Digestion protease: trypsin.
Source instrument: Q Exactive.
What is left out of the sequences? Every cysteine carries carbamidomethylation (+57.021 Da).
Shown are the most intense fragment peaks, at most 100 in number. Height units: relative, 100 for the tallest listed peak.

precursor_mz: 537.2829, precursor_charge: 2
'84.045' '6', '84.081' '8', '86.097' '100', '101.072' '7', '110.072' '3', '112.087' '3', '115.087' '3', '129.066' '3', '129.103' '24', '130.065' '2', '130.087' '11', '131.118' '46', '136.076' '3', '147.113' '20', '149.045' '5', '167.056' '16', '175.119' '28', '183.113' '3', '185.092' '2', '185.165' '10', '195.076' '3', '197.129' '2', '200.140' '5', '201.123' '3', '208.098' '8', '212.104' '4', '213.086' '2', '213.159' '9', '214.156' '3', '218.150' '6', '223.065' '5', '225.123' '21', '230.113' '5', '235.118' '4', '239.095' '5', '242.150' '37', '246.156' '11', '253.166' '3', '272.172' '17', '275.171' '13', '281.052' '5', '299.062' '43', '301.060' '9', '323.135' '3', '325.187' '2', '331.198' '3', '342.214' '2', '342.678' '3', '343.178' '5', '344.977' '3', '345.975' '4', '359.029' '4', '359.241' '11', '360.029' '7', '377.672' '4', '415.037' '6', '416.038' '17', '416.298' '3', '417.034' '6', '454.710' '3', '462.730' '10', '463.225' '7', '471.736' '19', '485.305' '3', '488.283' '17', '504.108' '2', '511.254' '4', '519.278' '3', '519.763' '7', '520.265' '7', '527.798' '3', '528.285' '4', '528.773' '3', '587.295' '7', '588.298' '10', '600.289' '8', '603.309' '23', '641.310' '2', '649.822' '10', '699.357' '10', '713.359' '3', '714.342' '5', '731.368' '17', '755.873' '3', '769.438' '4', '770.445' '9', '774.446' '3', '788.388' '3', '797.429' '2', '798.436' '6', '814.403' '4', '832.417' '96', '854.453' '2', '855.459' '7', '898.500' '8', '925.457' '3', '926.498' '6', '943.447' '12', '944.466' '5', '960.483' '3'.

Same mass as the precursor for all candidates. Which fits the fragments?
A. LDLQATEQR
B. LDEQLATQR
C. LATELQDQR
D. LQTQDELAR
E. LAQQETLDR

Candidate D. The counts of b and y ions that match are 2 for A, 2 for B, 3 for C, 9 for D and 2 for E.

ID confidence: firm, 99%
Annotated peaks:
84.045 immonium E-H2O
86.097 immonium L/I
101.072 immonium Q
112.087 immonium R-NH3
175.119 y1
212.104 QT-H2O internal
214.156 a2
225.123 b2-NH3
230.113 QT internal
242.150 b2
246.156 y2
325.187 b3-H2O
342.214 y3-NH3
359.241 y3
471.736 y8-H2O^2
488.283 y4
528.773 precursor-NH3^2
603.309 y5
713.359 y6-H2O
714.342 y6-NH3
731.368 y6
814.403 y7-H2O
832.417 y7
943.447 y8-NH3
960.483 y8
Looks chimeric with: LREGMPIGAK, charge 2, m/z 536.30; its peaks: y1 147.113, y2 218.150, y3 275.171, y5 485.305, b5 587.295, b7 797.429, b8 854.453